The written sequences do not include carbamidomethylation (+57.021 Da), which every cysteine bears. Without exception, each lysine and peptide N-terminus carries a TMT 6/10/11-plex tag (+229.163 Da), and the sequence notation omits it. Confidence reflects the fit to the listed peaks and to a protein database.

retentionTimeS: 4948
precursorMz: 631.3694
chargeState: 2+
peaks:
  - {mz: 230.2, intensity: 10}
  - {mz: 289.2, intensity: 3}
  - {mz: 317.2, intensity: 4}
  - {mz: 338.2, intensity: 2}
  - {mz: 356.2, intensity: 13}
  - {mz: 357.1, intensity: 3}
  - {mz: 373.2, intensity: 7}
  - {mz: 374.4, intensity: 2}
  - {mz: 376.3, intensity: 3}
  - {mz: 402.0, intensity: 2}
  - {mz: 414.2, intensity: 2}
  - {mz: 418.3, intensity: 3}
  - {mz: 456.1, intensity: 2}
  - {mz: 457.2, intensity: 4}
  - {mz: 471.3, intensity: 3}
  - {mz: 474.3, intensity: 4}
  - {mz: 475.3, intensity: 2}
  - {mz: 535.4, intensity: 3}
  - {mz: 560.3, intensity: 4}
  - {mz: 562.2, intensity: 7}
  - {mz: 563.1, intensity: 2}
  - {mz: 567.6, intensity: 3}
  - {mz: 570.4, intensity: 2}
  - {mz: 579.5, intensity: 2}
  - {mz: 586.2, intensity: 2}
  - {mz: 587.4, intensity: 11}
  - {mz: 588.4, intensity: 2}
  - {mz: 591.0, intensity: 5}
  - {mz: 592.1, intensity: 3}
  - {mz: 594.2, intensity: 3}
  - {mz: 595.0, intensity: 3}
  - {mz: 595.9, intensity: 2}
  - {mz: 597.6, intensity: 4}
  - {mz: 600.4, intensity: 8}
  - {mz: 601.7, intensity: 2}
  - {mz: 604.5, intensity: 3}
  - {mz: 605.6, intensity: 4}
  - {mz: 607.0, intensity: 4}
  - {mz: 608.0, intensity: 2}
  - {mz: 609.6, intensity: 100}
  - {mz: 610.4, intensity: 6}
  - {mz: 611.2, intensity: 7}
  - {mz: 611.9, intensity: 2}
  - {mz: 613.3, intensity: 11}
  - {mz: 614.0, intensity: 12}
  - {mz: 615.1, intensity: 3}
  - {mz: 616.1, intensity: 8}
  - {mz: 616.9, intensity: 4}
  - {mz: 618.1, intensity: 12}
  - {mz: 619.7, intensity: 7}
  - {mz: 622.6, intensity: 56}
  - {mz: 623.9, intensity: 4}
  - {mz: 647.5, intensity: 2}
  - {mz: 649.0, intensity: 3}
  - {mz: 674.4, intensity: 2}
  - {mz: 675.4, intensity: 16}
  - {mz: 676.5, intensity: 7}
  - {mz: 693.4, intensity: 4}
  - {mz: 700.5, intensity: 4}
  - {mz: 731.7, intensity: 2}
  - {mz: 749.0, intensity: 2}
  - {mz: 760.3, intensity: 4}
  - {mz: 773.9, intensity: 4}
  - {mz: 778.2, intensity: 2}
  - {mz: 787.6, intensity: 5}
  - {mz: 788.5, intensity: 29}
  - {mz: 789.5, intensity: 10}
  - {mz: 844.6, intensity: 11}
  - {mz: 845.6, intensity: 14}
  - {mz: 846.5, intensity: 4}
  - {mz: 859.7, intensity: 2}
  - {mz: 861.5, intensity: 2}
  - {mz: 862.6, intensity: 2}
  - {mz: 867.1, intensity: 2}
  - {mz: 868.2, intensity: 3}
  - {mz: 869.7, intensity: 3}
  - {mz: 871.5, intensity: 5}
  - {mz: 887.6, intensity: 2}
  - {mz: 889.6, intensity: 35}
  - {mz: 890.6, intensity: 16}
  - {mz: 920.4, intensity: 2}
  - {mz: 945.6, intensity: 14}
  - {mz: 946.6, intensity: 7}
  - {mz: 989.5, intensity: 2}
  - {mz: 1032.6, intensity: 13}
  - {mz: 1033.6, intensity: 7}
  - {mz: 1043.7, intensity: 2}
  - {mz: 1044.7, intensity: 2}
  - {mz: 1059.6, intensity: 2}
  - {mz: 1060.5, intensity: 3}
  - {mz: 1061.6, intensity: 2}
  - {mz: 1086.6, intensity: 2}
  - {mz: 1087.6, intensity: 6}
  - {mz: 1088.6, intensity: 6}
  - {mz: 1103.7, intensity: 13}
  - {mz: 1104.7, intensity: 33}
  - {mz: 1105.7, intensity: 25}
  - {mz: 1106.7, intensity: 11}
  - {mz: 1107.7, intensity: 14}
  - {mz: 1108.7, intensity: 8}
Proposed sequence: STGSLLTPTR (prob. 99%)
Chemical formula: C51[13C]4H97N14[15N]O18
Precursor error: +0.2 ppm
Bonds covered: 8 of 9
From protein: Rho GTPase-activating protein 21 (ARHGAP21, Q5T5U3)
Residues: 1742-1751
Organism: Homo sapiens
Precursor neutral mass: 1260.724 Da
Residues the ladder does not order: P8-T9
Explained peaks:
a1: 289.2
b1: 317.2
y3-NH3: 356.2
y3-NH3 isotope: 357.1
b2: 418.3
y4: 474.3
y5-NH3: 570.4
y5: 587.4
y5 isotope: 588.4
p-H2O++: 622.6
b5: 675.4
b5 isotope: 676.5
y6: 700.5
y7: 787.6
b6: 788.5
b6 isotope: 789.5
y8: 844.6
b7-H2O: 871.5
b7: 889.6
b7 isotope: 890.6
y9: 945.6
y9 isotope: 946.6
b9: 1087.6

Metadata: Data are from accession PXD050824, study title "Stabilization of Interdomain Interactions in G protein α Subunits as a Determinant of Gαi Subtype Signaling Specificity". In terms of species, the sample is from Homo sapiens. The digest was prepared with trypsin. Note that the data were acquired on Orbitrap Fusion with CID fragmentation. Fragments were measured at unit resolution, so match them within 0.5 m/z.